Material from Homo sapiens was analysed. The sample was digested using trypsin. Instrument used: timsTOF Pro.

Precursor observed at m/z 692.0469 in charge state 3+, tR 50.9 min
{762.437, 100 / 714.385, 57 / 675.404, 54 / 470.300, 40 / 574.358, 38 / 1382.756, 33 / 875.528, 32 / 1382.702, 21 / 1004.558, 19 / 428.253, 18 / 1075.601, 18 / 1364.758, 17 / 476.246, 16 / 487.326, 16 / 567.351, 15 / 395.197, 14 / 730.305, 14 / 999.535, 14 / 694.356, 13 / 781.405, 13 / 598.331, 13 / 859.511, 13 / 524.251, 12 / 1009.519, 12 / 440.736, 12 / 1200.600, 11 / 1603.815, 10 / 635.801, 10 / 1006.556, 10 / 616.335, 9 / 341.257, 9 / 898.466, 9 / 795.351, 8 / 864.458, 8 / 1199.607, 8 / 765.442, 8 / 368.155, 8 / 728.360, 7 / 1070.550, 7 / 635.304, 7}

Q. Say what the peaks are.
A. b3 = 341.257; b8-H2O++ = 440.736; b4 = 470.300; y5 = 487.326; b5 = 567.351; y6 = 574.358; y7 = 675.404; b6 = 714.385; y8 = 762.437; y9 = 875.528; b8 = 898.466; b9 = 999.535; y10 = 1004.558; b10-CH4SO = 1006.556; b10 = 1070.550; y11 = 1075.601; b11 = 1199.607; b11 iso1 = 1200.600; b13-NH3 = 1382.702

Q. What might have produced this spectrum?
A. {"KVLEPM[+15.9949]PSTAEISTSGAVLK": 0.99}